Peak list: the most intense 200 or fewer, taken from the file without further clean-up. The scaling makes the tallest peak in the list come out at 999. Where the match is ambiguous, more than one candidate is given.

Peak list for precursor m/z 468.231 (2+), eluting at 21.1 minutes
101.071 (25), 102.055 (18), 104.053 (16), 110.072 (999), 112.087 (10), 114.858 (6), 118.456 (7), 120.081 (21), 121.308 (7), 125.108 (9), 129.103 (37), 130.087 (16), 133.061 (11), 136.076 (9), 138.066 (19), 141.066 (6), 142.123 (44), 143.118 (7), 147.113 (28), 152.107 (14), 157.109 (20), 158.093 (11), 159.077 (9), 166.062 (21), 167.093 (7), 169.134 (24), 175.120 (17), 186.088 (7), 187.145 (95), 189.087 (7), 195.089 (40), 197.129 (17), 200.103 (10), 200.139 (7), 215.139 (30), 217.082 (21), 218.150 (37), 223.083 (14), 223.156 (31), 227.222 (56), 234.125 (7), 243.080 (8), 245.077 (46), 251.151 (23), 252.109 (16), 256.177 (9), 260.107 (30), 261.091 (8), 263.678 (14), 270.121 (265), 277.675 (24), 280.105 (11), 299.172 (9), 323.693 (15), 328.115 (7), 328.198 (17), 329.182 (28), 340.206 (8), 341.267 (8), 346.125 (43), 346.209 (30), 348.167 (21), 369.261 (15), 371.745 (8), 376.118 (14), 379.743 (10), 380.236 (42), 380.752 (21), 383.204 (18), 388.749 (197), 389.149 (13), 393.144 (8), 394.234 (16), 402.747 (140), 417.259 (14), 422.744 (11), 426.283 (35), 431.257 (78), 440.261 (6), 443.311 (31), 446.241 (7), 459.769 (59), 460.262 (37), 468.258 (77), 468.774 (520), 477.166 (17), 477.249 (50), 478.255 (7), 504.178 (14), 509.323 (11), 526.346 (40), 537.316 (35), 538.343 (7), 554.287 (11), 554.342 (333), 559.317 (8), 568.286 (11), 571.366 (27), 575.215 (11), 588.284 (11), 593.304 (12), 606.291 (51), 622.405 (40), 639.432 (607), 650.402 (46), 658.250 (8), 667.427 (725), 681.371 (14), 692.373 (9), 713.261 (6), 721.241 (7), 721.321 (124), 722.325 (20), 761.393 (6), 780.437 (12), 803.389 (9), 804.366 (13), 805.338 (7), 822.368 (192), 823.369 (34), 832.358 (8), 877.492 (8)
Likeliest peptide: ITDEMQAK [90%]
Formula: C38H66N10O15S
Theoretical neutral mass: 934.4430 Da
Matched intensity: 14%
Source protein: Angiotensin-converting enzyme (ace, E7FFA5)
Species: Danio rerio
Order taken from the database: none
Ions assigned: immonium Q 101.07, immonium E 102.06, immonium M 104.05, y1-18 129.10, y1-17 130.09, y1 147.11, a2 187.15, b2-18 197.13, y2-18 200.14, b2 215.14, y2 218.15, y3-18 328.20, y3-17 329.18, y3 346.21, y4 477.25, y4+i 478.26, y5-18 588.28, y5 606.29, y6 721.32, y6+i 722.33, y7-17 805.34, y7 822.37, y7+i 823.37

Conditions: Sample organism: Danio rerio. Digest: trypsin. Spectra were acquired by HCD fragmentation.